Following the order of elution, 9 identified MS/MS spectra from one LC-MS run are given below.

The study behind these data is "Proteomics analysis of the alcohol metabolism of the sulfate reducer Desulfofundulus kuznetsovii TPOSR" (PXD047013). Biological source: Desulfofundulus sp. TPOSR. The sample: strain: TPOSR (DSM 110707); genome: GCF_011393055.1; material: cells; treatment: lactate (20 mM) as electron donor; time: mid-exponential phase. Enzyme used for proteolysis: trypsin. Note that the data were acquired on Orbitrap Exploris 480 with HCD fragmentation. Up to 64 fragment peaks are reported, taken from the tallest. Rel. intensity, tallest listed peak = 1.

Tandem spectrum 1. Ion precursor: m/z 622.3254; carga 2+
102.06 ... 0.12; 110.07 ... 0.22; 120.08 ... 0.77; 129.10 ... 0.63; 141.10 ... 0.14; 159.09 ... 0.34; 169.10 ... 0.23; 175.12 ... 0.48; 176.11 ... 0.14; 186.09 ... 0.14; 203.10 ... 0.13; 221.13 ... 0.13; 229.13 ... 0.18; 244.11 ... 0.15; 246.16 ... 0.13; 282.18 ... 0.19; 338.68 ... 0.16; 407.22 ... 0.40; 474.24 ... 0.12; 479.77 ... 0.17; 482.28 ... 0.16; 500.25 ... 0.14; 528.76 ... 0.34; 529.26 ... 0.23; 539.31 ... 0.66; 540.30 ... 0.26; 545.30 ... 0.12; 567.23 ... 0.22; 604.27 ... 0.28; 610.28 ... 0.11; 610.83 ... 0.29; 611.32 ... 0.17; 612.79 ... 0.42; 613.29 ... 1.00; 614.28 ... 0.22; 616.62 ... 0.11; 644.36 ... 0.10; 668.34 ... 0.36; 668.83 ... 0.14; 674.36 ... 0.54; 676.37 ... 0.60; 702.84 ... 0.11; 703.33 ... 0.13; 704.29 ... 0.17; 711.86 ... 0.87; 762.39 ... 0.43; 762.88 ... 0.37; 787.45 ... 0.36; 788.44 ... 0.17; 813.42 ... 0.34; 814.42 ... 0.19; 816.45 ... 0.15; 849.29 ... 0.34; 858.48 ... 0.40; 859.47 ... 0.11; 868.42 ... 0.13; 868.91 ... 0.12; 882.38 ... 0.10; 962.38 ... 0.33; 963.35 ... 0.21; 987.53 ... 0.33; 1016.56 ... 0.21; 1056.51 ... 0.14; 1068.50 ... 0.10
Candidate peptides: {"GAGAEALSINGQR": 0.90}
Theoretical neutral mass: 1242.6317 Da; Observed mass: 1242.636 Da
Peak labels: 175.12 -> y1; 474.24 -> y4; 674.36 -> y6; 787.45 -> y7; 858.48 -> y8; 987.53 -> y9; 186.09 -> b3; 102.06 -> imm E

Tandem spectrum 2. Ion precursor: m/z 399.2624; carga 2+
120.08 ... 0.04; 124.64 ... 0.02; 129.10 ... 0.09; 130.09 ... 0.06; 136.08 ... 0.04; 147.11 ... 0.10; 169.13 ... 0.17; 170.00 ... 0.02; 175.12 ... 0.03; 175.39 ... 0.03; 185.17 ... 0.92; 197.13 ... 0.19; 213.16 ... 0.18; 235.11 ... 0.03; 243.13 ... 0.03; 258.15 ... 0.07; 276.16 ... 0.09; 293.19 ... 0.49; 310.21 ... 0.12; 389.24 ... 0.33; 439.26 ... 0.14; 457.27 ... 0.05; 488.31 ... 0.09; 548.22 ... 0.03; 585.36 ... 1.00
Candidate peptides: {"VIPVLEK": 0.99}
Theoretical neutral mass: 796.5058 Da; Observed mass: 796.510 Da
Peak labels: 147.11 -> y1; 276.16 -> y2; 389.24 -> y3; 488.31 -> y4; 585.36 -> y5; 293.19 -> y5++; 213.16 -> b2; 310.21 -> b3; 129.10 -> y1-H2O; 130.09 -> y1-NH3; 258.15 -> y2-H2O; 185.17 -> a2; 169.13 -> internal PV-CO; 197.13 -> internal PV; 243.13 -> internal LE; 439.26 -> internal PVLE

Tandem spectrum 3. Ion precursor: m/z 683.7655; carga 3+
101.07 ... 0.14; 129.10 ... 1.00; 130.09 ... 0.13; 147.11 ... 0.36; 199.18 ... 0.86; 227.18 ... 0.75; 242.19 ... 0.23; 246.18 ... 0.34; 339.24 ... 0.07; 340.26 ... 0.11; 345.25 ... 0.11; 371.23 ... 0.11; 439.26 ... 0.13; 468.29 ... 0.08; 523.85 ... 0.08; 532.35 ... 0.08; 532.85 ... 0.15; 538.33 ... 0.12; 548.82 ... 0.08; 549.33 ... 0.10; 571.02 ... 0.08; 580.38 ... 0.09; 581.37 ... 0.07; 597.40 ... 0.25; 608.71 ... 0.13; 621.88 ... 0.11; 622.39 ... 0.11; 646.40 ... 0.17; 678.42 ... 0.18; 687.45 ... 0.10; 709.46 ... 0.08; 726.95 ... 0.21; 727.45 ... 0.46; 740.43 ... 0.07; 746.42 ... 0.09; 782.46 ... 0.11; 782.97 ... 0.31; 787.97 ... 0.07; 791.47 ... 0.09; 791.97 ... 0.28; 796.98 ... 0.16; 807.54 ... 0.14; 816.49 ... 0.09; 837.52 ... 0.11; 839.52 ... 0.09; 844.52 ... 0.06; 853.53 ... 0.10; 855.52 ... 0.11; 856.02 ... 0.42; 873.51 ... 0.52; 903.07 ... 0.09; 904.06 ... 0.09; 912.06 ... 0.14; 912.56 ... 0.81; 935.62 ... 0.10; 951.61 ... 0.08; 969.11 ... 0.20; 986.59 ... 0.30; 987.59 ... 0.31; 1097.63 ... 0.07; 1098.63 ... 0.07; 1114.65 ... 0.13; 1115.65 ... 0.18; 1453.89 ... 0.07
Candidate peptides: {"ILLKEPIKQLGEQTLVVK": 0.99}
Theoretical neutral mass: 2048.2609 Da; Observed mass: 2048.275 Da
Peak labels: 147.11 -> y1; 246.18 -> y2; 345.25 -> y3; 687.45 -> y6; 816.49 -> y7; 873.51 -> y8; 986.59 -> y9; 1114.65 -> y10; 621.88 -> y11++; 678.42 -> y12++; 726.95 -> y13++; 791.47 -> y14++; 855.52 -> y15++; 912.06 -> y16++; 227.18 -> b2; 340.26 -> b3; 597.40 -> b5; 807.54 -> b7; 935.62 -> b8; 532.35 -> b9++; 129.10 -> y1-H2O; 130.09 -> y1-NH3; 1097.63 -> y10-NH3; 548.82 -> y10-H2O++; 549.33 -> y10-NH3++; 782.46 -> y14-H2O++; 782.97 -> y14-NH3++; 903.07 -> y16-H2O++; 580.38 -> b10-NH3++; 787.97 -> b14-NH3++; 844.52 -> b15-NH3++; 199.18 -> a2; 242.19 -> internal LK; 339.24 -> internal PIK; 371.23 -> internal LKE; 468.29 -> internal LKEP; 101.07 -> imm Q; 622.39 -> y11++ isotope; 987.59 -> y9 isotope

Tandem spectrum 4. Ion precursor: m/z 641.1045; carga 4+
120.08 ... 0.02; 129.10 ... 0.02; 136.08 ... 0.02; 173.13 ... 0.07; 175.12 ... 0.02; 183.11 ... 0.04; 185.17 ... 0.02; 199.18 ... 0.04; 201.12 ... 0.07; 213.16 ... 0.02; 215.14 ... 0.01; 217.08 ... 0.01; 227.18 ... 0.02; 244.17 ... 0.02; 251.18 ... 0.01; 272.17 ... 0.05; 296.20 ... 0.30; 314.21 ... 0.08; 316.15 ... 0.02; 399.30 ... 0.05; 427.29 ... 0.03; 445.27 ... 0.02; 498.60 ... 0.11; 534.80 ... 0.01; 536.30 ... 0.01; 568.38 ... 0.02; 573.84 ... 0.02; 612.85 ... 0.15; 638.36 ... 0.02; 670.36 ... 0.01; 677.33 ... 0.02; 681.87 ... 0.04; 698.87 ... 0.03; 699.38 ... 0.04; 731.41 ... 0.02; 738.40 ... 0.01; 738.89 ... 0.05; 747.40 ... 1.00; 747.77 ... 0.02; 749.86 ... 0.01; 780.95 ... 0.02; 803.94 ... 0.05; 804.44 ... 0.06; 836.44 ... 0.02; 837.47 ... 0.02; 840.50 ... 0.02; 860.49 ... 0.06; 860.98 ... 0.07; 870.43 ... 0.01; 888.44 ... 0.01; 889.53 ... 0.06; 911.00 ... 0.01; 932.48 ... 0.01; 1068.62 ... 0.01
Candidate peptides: {"SIDLGDTSVIVVSEASVPSHPVKPK": 0.90}
Theoretical neutral mass: 2560.3748 Da; Observed mass: 2560.389 Da
Peak labels: 244.17 -> y2; 568.38 -> y5; 889.53 -> y8; 445.27 -> y8++; 573.84 -> y11++; 638.36 -> y12++; 681.87 -> y13++; 731.41 -> y14++; 780.95 -> y15++; 201.12 -> b2; 316.15 -> b3; 888.44 -> b9; 129.10 -> y1-H2O; 183.11 -> b2-H2O; 173.13 -> a2

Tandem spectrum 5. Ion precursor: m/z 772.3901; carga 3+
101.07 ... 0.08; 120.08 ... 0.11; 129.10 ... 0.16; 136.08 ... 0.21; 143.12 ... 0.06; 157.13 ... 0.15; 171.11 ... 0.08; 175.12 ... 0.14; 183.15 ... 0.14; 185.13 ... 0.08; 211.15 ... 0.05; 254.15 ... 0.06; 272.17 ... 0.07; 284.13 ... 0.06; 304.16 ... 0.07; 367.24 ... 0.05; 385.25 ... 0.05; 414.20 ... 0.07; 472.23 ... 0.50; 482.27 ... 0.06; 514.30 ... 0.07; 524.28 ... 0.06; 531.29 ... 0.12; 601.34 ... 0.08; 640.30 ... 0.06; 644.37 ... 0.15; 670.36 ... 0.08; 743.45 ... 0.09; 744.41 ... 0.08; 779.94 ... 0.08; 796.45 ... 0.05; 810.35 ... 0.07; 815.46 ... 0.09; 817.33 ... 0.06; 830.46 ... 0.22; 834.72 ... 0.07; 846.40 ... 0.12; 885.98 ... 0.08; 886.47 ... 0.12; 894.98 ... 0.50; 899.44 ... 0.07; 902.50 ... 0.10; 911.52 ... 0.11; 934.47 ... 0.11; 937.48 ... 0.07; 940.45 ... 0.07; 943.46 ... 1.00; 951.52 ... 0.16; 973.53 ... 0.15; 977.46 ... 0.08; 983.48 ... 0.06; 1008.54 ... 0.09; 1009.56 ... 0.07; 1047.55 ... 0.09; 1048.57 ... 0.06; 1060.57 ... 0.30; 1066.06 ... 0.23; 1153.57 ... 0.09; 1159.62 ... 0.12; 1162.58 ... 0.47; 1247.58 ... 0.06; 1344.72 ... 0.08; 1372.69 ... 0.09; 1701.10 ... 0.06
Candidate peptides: {"GDRVEITYLDPIPGEIQDER": 0.90}
Theoretical neutral mass: 2314.1441 Da; Observed mass: 2314.148 Da
Peak labels: 175.12 -> y1; 304.16 -> y2; 846.40 -> y7; 943.46 -> y8; 472.23 -> y8++; 670.36 -> b6; 934.47 -> b8; 1047.55 -> b9; 524.28 -> b9++; 1162.58 -> b10; 284.13 -> internal PGE; 640.30 -> internal PGEIQD; 101.07 -> imm Q; 136.08 -> imm Y

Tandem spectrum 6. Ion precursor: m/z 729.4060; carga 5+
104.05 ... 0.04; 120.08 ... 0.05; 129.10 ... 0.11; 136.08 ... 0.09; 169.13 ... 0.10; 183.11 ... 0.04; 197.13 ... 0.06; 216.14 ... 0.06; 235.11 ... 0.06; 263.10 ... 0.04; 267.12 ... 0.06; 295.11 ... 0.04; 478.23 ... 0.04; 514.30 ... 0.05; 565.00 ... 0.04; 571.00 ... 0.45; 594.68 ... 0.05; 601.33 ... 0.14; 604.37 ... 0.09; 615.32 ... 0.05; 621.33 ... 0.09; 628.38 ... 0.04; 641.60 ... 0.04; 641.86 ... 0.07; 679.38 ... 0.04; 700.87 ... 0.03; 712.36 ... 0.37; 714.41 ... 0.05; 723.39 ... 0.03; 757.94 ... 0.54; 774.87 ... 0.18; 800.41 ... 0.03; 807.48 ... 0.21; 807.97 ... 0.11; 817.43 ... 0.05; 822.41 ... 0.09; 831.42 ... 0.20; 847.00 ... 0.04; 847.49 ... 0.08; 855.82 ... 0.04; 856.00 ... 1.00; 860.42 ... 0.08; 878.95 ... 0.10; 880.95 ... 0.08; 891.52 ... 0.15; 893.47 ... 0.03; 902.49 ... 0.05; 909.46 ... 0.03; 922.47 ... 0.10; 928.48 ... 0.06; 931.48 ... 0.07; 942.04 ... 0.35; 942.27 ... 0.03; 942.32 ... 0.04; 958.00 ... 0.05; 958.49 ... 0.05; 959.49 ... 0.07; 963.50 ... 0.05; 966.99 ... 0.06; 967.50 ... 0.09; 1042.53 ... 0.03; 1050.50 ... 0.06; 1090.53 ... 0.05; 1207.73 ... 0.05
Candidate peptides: {"DFSKPVGEVMTKDNLVTAPVGTTLEQAKEILRR": 0.90}
Theoretical neutral mass: 3641.9451 Da; Observed mass: 3641.994 Da
Peak labels: 628.38 -> y10++; 757.94 -> y13++; 807.48 -> y14++; 856.00 -> y15++; 571.00 -> y15+++; 891.52 -> y16++; 594.68 -> y16+++; 942.04 -> y17++; 263.10 -> b2; 478.23 -> b4; 860.42 -> b8; 959.49 -> b9; 1090.53 -> b10; 774.87 -> b14++; 831.42 -> b15++; 880.95 -> b16++; 931.48 -> b17++; 621.33 -> b17+++; 966.99 -> b18++; 847.00 -> y15-H2O++; 847.49 -> y15-NH3++; 822.41 -> b15-H2O++; 922.47 -> b17-H2O++; 958.00 -> b18-H2O++; 958.49 -> b18-NH3++; 235.11 -> a2; 169.13 -> internal PV-CO; 197.13 -> internal PV; 216.14 -> internal SK; 104.05 -> imm M; 120.08 -> imm F

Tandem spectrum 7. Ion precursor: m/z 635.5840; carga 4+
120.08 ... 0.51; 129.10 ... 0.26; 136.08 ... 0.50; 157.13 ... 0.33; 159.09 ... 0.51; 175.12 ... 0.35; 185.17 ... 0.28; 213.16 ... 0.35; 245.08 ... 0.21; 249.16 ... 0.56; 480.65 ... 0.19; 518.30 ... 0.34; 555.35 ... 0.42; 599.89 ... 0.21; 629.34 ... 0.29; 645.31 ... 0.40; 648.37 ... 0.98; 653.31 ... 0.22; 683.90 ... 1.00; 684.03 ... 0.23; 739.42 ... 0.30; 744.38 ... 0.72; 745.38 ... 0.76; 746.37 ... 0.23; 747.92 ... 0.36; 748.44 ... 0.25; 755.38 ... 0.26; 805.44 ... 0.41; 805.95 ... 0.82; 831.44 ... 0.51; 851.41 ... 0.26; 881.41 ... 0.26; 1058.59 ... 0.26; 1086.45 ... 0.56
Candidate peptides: {"ERVMEVWDQAGEIVENLPIRR": 0.90}
Theoretical neutral mass: 2538.3013 Da; Observed mass: 2538.307 Da
Peak labels: 175.12 -> y1; 555.35 -> y9++; 648.37 -> y11++; 683.90 -> y12++; 747.92 -> y13++; 805.44 -> y14++; 645.31 -> b5; 744.38 -> b6; 739.42 -> y13-NH3++; 159.09 -> imm W

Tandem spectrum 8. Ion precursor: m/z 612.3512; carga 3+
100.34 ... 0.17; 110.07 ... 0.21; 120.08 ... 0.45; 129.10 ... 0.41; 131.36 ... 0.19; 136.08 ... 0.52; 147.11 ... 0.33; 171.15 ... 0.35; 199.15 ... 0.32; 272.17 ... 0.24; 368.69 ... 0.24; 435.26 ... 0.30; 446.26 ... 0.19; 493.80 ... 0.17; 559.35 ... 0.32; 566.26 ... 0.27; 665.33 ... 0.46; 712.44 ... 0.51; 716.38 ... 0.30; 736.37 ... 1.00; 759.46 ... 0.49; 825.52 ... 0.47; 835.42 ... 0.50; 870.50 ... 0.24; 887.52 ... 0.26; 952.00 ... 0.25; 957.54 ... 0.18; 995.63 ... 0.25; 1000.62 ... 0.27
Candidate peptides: {"HVEEAVAVLQSILVAEK": 0.99}
Theoretical neutral mass: 1834.0200 Da; Observed mass: 1834.032 Da
Peak labels: 147.11 -> y1; 446.26 -> y4; 559.35 -> y5; 759.46 -> y7; 887.52 -> y8; 1000.62 -> y9; 566.26 -> b5; 665.33 -> b6; 736.37 -> b7; 368.69 -> b7++; 835.42 -> b8; 129.10 -> y1-H2O; 870.50 -> y8-NH3; 435.26 -> y8-H2O++; 110.07 -> imm H

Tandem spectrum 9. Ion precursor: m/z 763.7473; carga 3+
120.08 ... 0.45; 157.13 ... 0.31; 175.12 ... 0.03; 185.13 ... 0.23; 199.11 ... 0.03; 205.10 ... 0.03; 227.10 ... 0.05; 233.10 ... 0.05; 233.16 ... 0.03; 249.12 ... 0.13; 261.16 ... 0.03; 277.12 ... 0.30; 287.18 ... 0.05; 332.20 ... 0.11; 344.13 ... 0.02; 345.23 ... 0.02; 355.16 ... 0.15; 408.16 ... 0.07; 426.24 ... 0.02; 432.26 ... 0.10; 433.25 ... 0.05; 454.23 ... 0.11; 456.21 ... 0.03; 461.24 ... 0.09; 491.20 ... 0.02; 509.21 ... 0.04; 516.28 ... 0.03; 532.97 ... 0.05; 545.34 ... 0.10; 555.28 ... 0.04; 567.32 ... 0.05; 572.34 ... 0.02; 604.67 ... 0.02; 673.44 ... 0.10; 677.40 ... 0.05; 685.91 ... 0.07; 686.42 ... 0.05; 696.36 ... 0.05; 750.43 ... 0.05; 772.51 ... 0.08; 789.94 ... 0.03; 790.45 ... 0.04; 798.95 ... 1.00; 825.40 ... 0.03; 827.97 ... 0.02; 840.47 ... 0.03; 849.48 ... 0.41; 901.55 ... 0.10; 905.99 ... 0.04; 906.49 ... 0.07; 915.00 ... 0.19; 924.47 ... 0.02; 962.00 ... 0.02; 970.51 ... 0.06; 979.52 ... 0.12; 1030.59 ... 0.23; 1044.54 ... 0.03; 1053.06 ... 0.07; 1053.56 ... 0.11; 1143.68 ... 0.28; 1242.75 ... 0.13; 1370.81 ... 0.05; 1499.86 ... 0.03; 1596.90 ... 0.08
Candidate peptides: {"ALFEMTPEQVIEEVKISGLR": 0.99}
Theoretical neutral mass: 2288.2086 Da; Observed mass: 2288.220 Da
Peak labels: 175.12 -> y1; 345.23 -> y3; 432.26 -> y4; 545.34 -> y5; 673.44 -> y6; 772.51 -> y7; 901.55 -> y8; 1030.59 -> y9; 1143.68 -> y10; 572.34 -> y10++; 1242.75 -> y11; 1370.81 -> y12; 685.91 -> y12++; 1499.86 -> y13; 750.43 -> y13++; 1596.90 -> y14; 798.95 -> y14++; 849.48 -> y15++; 915.00 -> y16++; 979.52 -> y17++; 1053.06 -> y18++; 185.13 -> b2; 332.20 -> b3; 461.24 -> b4; 677.40 -> y12-NH3++; 789.94 -> y14-H2O++; 790.45 -> y14-NH3++; 840.47 -> y15-H2O++; 905.99 -> y16-H2O++; 906.49 -> y16-NH3++; 970.51 -> y17-H2O++; 1044.54 -> y18-NH3++; 157.13 -> a2; 199.11 -> internal TP; 205.10 -> internal MT-CO; 227.10 -> internal PE; 233.10 -> internal MT; 233.16 -> internal LF-CO; 249.12 -> internal FE-CO; 261.16 -> internal LF; 277.12 -> internal FE; 355.16 -> internal PEQ; 408.16 -> internal FEM; 454.23 -> internal PEQV; 456.21 -> internal TPEQ; 509.21 -> internal FEMT; 567.32 -> internal PEQVI; 696.36 -> internal PEQVIE; 120.08 -> imm F; 1053.56 -> y18++ isotope